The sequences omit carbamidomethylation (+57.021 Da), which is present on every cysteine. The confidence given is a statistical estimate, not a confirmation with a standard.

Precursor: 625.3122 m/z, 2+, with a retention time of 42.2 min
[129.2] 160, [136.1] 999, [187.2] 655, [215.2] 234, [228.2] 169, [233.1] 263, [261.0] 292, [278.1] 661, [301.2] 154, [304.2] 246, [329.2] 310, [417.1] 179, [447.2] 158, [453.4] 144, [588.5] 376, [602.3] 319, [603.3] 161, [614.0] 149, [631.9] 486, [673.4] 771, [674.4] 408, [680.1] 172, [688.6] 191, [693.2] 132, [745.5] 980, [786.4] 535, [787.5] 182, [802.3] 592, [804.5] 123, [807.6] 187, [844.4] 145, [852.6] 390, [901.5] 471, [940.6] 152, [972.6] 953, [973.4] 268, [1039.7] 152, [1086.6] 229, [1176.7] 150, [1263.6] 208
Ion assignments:
  304.2 y2
  417.1 y3
  602.3 y5
  673.4 y6
  786.4 y7
  901.5 y8
  972.6 y9
  1086.6 y10
  278.1 b2
  261.0 b2-NH3
  447.2 b4-NH3
  603.3 y5 M+1
  674.4 y6 M+1
  787.5 y7 M+1
  973.4 y9 M+1
ID: YNADLAGQIER
Confidence: very high
Elemental formula: C53H84N16O19
Explained intensity: 43%
Bond coverage: 8 of 10
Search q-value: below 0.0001
From protein: Leucine--tRNA ligase (leuS, A0R7H5)
Protein's organism: Mycolicibacterium smegmatis

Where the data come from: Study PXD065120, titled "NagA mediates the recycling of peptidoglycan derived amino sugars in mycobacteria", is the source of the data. This sample is of Mycolicibacterium smegmatis origin. Sample details: material: whole cells; medium: Middlebrook 7H9; time: mid-exponential phase (OD600 0.8); genotype: nagA deletion mutant. Proteolytic enzyme: trypsin. Instrument | Orbitrap Fusion. Fragment tolerance: 0.5 m/z.